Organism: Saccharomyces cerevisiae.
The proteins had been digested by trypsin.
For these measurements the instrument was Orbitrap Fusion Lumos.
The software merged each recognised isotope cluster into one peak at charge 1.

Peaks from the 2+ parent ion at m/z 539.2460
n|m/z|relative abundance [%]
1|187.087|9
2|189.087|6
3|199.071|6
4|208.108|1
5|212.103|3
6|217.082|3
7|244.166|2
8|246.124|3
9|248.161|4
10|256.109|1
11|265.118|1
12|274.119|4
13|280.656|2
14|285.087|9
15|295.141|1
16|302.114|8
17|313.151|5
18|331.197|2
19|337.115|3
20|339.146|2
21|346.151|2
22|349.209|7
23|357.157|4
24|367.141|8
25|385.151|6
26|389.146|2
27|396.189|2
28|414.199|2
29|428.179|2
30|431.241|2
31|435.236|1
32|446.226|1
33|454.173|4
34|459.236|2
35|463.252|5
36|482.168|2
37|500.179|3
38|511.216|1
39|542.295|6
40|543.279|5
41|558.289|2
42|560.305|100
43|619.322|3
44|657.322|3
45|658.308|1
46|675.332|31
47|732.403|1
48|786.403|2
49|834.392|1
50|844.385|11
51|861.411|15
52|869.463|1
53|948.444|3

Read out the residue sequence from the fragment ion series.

Precursor (2+) at m/z 539.2460: neutral mass 1076.477 Da.

The y ladder begins at 19.018 (water plus a proton) and is read from the C-terminus:
y2 248.161: +229.143 = maybe K + T; order not shown
y3 349.209: +101.048 = T
y4 463.252: +114.043 = N
y5 560.305: +97.053 = P
y6 675.332: +115.027 = D
y7 861.411: +186.079 = W
y8 948.444: +87.033 = S
Step from the final y ion to the whole peptide (MH+): 129.04 = E

The steps fix ESWDPNT<gap 229.143>, where a mass stands for residues that they leave open.

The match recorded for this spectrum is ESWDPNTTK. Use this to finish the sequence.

229.143: TK, 229.143 by calculation
Its calculated mass is 1076.477 Da, and the precursor gives 1076.477.

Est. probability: 99%
Fragment matches: y2 (248.16) | y3 (349.21) | y4 (463.25) | y5 (560.31) | y5(2+) (280.66) | y6 (675.33) | y7 (861.41) | y8 (948.44) | b2 (217.08) | y3-18 (331.20) | y4-17 (446.23) | y5-18 (542.30) | y5-17 (543.28) | y6-18 (657.32) | y6-17 (658.31) | y7-17 (844.39) | b2-18 (199.07) | b3-18 (385.15) | b4-18 (500.18) | a2 (189.09) | int PN (212.10) | int SW-28 (246.12) | int SW-18 (256.11) | int SW (274.12) | int PNT-18 (295.14) | int WD (302.11) | int PNT (313.15) | int SWD (389.15) | int PNTT (414.20) | int DPNT (428.18)